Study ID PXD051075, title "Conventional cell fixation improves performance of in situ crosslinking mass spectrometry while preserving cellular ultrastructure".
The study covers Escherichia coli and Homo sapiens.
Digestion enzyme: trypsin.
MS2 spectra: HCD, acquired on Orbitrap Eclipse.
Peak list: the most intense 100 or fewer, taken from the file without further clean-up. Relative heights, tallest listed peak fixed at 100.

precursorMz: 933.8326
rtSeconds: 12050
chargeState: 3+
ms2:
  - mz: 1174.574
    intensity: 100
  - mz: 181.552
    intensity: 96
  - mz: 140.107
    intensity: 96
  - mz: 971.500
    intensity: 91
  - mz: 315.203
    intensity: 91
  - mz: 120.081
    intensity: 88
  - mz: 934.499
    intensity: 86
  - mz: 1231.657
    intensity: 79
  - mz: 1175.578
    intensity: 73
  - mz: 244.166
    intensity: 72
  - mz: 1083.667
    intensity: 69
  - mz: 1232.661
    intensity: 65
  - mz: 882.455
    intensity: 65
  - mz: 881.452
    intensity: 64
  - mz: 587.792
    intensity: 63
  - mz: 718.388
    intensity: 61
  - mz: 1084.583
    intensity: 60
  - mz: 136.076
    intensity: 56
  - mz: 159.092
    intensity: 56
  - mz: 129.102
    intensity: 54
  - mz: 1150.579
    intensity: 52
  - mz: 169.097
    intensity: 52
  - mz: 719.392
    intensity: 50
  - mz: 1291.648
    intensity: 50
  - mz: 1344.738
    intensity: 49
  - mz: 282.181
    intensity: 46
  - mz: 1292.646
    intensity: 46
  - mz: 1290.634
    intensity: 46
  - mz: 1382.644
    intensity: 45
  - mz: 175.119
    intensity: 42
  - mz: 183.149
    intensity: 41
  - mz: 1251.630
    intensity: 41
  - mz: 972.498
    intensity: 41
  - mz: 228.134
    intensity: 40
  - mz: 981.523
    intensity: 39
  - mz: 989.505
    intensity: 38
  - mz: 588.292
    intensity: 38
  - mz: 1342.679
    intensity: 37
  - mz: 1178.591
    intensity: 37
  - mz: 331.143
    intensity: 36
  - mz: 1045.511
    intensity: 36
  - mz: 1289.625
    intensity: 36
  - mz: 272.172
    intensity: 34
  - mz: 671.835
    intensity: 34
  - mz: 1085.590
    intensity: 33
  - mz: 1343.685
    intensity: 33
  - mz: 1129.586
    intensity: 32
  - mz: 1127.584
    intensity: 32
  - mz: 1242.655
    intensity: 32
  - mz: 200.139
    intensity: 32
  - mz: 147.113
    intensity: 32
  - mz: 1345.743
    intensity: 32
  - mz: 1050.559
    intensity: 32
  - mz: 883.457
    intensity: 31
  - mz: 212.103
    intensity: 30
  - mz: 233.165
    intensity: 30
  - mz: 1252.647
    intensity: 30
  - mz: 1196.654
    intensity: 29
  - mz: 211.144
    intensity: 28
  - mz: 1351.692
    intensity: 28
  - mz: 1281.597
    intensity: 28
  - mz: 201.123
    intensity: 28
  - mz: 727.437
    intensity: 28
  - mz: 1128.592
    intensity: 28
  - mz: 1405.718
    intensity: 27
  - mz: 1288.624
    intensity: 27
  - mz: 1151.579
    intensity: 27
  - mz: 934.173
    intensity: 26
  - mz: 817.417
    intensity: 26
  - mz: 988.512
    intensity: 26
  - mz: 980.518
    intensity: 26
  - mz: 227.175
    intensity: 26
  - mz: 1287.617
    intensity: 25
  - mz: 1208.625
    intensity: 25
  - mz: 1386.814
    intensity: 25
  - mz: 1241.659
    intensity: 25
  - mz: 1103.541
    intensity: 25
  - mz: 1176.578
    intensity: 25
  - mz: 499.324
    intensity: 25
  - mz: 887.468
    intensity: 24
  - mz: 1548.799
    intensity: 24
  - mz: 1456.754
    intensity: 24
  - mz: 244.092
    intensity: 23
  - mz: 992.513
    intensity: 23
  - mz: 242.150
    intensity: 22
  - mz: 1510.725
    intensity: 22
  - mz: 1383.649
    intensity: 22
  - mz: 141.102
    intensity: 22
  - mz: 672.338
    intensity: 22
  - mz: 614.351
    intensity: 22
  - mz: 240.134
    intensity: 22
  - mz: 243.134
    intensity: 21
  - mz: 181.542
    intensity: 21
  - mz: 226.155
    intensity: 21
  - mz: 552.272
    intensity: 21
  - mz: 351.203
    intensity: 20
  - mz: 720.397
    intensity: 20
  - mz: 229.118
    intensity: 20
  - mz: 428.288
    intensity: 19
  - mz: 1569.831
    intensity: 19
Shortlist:
1) KAFEEAEK[Propionyl]NAPAIIFIDELDAIAPK	strong
Calculated mass: 2798.4742 Da | Error: +0.6 ppm | Intensity explained: 37% | Cleavages seen: 16 of 24 | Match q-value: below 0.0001 | Taxon: Homo sapiens | Order taken from the database: K1-A2, F3-K8, P11-A12, D17-E18
Interpreted peaks:
b10	1174.574
y9	971.500
y3	315.203
imm(F)	120.081
y11	1231.657
b10 M+1	1175.578
y2	244.166
y11 M+1	1232.661
b10++	587.792
y10	1084.583
y1-H2O	129.102
y12	1344.738
internal PAI	282.181
y9 M+1	972.498
b8	989.505
b10++ M+1	588.292
b12++	671.835
y10 M+1	1085.590
b2	200.139
y1	147.113
y12 M+1	1345.743
y7	727.437
b9	1103.541
b10 M+2	1176.578
y5	499.324
b12++ M+1	672.338
y6	614.351
internal APA	240.134
y2-H2O	226.155
b9++	552.272
y4	428.288